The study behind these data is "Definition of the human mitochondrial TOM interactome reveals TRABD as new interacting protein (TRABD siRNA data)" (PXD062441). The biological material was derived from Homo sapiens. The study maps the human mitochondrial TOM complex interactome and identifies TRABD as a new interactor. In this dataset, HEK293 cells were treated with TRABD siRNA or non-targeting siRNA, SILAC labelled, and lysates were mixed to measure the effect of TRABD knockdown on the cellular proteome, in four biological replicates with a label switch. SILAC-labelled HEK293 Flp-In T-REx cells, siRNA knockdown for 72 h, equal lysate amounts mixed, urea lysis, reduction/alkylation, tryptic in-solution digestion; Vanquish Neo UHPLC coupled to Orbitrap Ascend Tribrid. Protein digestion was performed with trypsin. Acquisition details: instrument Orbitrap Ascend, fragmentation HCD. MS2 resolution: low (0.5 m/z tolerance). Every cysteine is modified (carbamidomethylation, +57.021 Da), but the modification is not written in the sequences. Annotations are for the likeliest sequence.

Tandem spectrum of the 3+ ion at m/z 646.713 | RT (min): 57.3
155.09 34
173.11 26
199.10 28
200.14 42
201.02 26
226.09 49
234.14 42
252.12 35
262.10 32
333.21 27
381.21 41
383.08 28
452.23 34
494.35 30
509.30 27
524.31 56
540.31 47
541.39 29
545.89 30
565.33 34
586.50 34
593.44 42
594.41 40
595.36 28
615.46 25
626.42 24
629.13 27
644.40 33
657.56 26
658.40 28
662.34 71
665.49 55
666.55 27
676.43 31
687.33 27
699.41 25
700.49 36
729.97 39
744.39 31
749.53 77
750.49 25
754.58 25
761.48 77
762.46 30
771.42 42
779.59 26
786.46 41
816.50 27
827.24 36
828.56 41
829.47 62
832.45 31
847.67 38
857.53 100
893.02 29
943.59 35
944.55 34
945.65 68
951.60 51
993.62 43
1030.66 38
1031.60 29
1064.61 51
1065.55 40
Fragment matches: 155.09 (y1), 381.21 (a3), 524.31 (b4), 545.89 (b9^2+), 626.42 (y12^2+), 687.33 (b5), 729.97 (b13^2+), 744.39 (b6), 749.53 (y7), 750.49 (y7 iso1), 786.46 (b14^2+), 857.53 (b7), 945.65 (y9), 993.62 (b8)
Candidate peptides:
* R[+10.0083]IEDYGLK[+8.0142]PVPGDLVLK[+8.0142] (confidence 99%)
Modifications: a heavy SILAC label on R1, a heavy SILAC label on K8 and a heavy SILAC label on K17
Theoretical neutral mass: 1937.1196 Da
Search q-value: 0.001
From protein: Pseudouridylate synthase 7 homolog (PUS7, Q96PZ0)
Neutral mass: 1937.117 Da